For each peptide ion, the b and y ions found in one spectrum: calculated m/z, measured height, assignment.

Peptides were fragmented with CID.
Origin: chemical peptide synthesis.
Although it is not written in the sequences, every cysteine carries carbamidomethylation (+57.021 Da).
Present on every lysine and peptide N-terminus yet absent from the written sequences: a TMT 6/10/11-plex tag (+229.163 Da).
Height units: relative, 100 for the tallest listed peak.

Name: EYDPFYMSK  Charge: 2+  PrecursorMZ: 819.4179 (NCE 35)
359.213|9 (b1)
376.276|4 (y1)
463.308|8 (y2)
522.276|8 (b2)
594.348|9 (y3)
637.303|100 (b3)
734.356|1 (b4)
757.412|8 (y4)
881.424|4 (b5)
904.480|2 (y5)
1001.533|92 (y6)
1044.488|5 (b6)
1116.560|6 (y7)
1175.528|4 (b7)
1262.560|2 (b8)
1279.623|6 (y8)

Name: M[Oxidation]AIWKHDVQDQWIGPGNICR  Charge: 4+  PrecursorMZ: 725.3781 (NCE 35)
335.150|1 (y2)
358.679|7 (y6^2)
387.190|8 (y7^2)
443.732|5 (y8^2)
448.234|1 (y3)
452.921|1 (b7^3)
485.944|2 (b8^3)
528.630|3 (b9^3)
536.771|2 (y9^2)
552.836|2 (b5^2)
562.277|2 (y4)
566.973|13 (b10^3)
600.801|4 (y10^2)
609.659|29 (b11^3)
619.298|3 (y5)
621.365|2 (b6^2)
658.314|2 (y11^2)
671.685|45 (b12^3)
678.879|5 (b7^2)
709.380|100 (b13^3)
716.351|18 (y6)
718.035|1 (y16^3)
760.738|1 (b15^3)
773.372|49 (y7)
779.745|3 (b16^3)
792.442|2 (b9^2)
817.760|4 (b17^3)
849.956|9 (b10^2)
855.454|3 (b18^3)
886.456|11 (y8)
913.985|13 (b11^2)
1007.024|11 (b12^2)
1063.567|14 (b13^2)
1072.536|2 (y9)
1092.077|8 (b14^2)
1200.594|1 (y10)

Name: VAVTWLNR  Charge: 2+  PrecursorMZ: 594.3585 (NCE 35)
175.119|7 (y1)
289.162|3 (y2)
329.239|31 (b1)
400.276|33 (b2)
402.246|3 (y3)
499.344|40 (b3)
588.325|5 (y4)
600.392|23 (b4)
689.373|28 (y5)
786.471|40 (b5)
788.441|29 (y6)
859.478|100 (y7)
899.555|33 (b6)
1013.598|26 (b7)

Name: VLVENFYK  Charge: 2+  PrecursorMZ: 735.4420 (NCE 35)
329.239|56 (b1)
376.276|33 (y1)
442.323|80 (b2)
514.784|1 (y6^2)
539.339|44 (y2)
541.391|61 (b3)
670.434|64 (b4)
686.407|34 (y3)
784.477|32 (b5)
800.450|72 (y4)
929.493|97 (y5)
931.545|42 (b6)
1028.561|71 (y6)
1094.608|27 (b7)
1141.646|100 (y7)

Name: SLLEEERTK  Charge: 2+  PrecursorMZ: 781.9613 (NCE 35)
317.202|22 (b1)
376.276|17 (y1)
381.737|5 (y4^2)
430.286|28 (b2)
446.258|6 (y5^2)
477.323|28 (y2)
510.780|1 (y6^2)
543.370|36 (b3)
567.322|5 (y7^2)
594.327|5 (b8^2)
623.864|7 (y8^2)
633.424|60 (y3)
672.413|65 (b4)
762.467|100 (y4)
801.456|70 (b5)
891.510|49 (y5)
930.498|53 (b6)
1020.552|31 (y6)
1086.599|20 (b7)
1133.636|33 (y7)
1187.647|12 (b8)
1246.720|23 (y8)

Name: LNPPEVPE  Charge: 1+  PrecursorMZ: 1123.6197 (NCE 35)
343.254|2 (b1)
457.297|18 (b2)
554.350|4 (b3)
667.330|30 (y6)
780.445|38 (b5)
781.373|5 (y7)
879.514|100 (b6)
976.567|4 (b7)

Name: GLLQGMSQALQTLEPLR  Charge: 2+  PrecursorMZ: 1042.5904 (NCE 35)
385.256|47 (y3)
400.276|40 (b2)
485.290|13 (y8^2)
513.360|46 (b3)
514.298|23 (y4)
584.838|3 (y10^2)
627.382|14 (y5)
628.354|2 (y11^2)
641.418|60 (b4)
693.874|1 (y12^2)
698.440|40 (b5)
728.430|28 (y6)
829.480|41 (b6)
842.956|1 (y15^2)
856.489|31 (y7)
916.512|23 (b7)
969.573|31 (y8)
1044.571|9 (b8)
1115.608|44 (b9)
1168.668|17 (y10)
1228.692|40 (b10)
1255.700|55 (y11)
1356.751|32 (b11)
1386.741|20 (y12)
1443.762|100 (y13)
1457.798|10 (b12)
1570.882|14 (b13)
1571.821|43 (y14)
1684.905|25 (y15)
1699.925|53 (b14)
1797.989|6 (y16)
1910.062|9 (b16)

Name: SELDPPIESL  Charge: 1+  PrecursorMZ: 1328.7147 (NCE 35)
446.245|4 (b2)
559.329|4 (b3)
655.366|29 (y6)
674.356|100 (b4)
771.409|2 (b5)
981.545|5 (b7)
1110.588|11 (b8)
1197.620|4 (b9)

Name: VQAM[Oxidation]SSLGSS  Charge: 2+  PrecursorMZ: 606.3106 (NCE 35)
250.103|11 (y3)
329.239|5 (b1)
363.187|16 (y4)
450.219|11 (y5)
457.297|16 (b2)
528.334|16 (b3)
537.251|21 (y6)
675.370|26 (b4)
684.287|5 (y7)
755.324|5 (y8)
762.402|16 (b5)
849.434|53 (b6)
962.518|100 (b7)
1019.539|47 (b8)

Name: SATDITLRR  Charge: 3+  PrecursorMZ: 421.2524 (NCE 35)
175.119|5 (y1)
273.180|2 (y4^2)
329.722|100 (y5^2)
331.220|2 (y2)
387.235|1 (y6^2)
388.239|1 (b2)
444.304|2 (y3)
489.287|1 (b3)
544.319|10 (b8^2)
545.352|3 (y4)
604.314|43 (b4)
717.398|2 (b5)

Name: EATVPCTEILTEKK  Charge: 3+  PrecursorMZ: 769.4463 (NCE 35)
359.213|11 (b1)
367.270|11 (y2^2)
376.276|9 (y1)
430.250|9 (b2)
431.792|3 (y3^2)
482.316|7 (y4^2)
531.298|28 (b3)
538.858|11 (y5^2)
595.400|12 (y6^2)
630.366|60 (b4)
659.921|3 (y7^2)
710.445|5 (y8^2)
727.419|1 (b5)
733.534|15 (y2)
790.460|3 (y9^2)
838.987|100 (y10^2)
862.576|11 (y3)
887.449|5 (b6)
888.521|15 (y11^2)
939.045|10 (y12^2)
963.624|28 (y4)
966.032|12 (b13^2)
974.563|20 (y13^2)
988.497|2 (b7)
1076.708|61 (y5)
1117.540|12 (b8)
1189.792|5 (y6)
1230.624|4 (b9)
1318.835|2 (y7)
1343.708|2 (b10)
1419.882|2 (y8)
1573.798|2 (b12)
1676.966|6 (y10)

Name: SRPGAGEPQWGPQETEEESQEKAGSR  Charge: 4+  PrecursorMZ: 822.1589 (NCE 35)
319.172|2 (y3)
335.528|2 (y7^3)
349.711|2 (b5^2)
364.538|1 (y8^3)
374.237|9 (y5^2)
378.222|5 (b6^2)
390.210|5 (y4)
438.759|4 (y6^2)
442.743|72 (b7^2)
473.303|5 (b2)
491.269|10 (b8^2)
502.788|2 (y7^2)
546.304|34 (y8^2)
555.299|41 (b9^2)
570.356|2 (b3)
610.825|22 (y9^2)
612.964|3 (y14^3)
627.378|3 (b4)
645.315|17 (y15^3)
648.338|29 (b10^2)
664.322|5 (y16^3)
675.347|28 (y10^2)
676.849|58 (b11^2)
698.415|3 (b5)
725.375|2 (b12^2)
726.348|6 (y17^3)
739.868|12 (y11^2)
747.467|8 (y5)
755.436|4 (b6)
769.035|4 (y18^3)
789.405|32 (b13^2)
790.392|59 (y12^2)
801.386|24 (y19^3)
853.926|24 (b14^2)
854.913|23 (y13^2)
863.407|2 (y21^3)
876.510|3 (y6)
884.479|29 (b7)
904.450|7 (b15^2)
906.093|1 (y23^3)
918.942|11 (y14^2)
938.444|4 (y24^3)
966.142|15 (b22^3)
967.469|71 (y15^2)
968.971|23 (b16^2)
981.531|2 (b8)
989.821|9 (b23^3)
995.979|63 (y16^2)
1004.569|3 (y7)
1008.828|5 (b24^3)
1033.492|14 (b17^2)
1037.839|25 (b25^3)
1089.019|60 (y17^2)
1091.601|7 (y8)
1098.014|21 (b18^2)
1109.590|25 (b9)
1141.530|2 (b19^2)
1153.048|2 (y18^2)
1201.575|100 (y19^2)
1205.559|2 (b20^2)
1220.643|3 (y9)
1266.096|2 (y20^2)
1270.080|5 (b21^2)
1294.607|2 (y21^2)
1295.669|11 (b10)
1349.686|3 (y10)
1352.691|11 (b11)
1407.162|2 (y24^2)
1478.728|3 (y11)
1579.776|3 (y12)
1708.819|2 (y13)